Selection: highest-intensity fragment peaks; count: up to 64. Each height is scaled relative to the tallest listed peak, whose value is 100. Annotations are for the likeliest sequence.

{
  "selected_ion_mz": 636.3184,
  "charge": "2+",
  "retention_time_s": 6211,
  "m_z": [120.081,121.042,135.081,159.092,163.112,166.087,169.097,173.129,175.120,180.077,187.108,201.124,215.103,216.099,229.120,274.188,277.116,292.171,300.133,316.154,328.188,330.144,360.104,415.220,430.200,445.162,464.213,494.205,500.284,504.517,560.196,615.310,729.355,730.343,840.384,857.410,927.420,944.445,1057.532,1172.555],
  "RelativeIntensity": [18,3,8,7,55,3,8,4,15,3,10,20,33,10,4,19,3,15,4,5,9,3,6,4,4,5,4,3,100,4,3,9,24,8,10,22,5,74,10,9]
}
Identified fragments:
| m/z | ion |
|---|---|
| 175.120 | y1 |
| 274.188 | y2 |
| 500.284 | y4 |
| 615.310 | y5 |
| 729.355 | y6 |
| 857.410 | y7 |
| 944.445 | y8 |
| 1057.532 | y9 |
| 1172.555 | y10 |
| 215.103 | b2 |
| 328.188 | b3 |
| 415.220 | b4 |
| 840.384 | y7-NH3 |
| 927.420 | y8-NH3 |
| 464.213 | y8-NH3²⁺ |
| 187.108 | a2 |
| 173.129 | int. IS-CO |
| 201.124 | int. IS |
| 216.099 | int. SQ |
| 229.120 | int. DI |
| 316.154 | int. DIS |
| 330.144 | int. SQN |
Suggested sequence: VDISQNDPEVR
Certainty: 0.99
Modifications: none; Calculated mass: 1270.6153 Da; Error: +5.4 ppm; Bonds covered: 9 of 10; Cleavage: one end was not made by the enzyme; Order not shown by the fragments: P8-E9

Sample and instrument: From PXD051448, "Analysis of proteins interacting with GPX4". This sample is of Homo sapiens origin. Sample conditions: strain: A375; material: cell lysate; genotype: overexpression of Flag-GPX4; extract: anti-Flag immunoprecipitation. The digest was prepared with trypsin. Tandem mass spectra were obtained on LTQ Orbitrap by means of HCD fragmentation.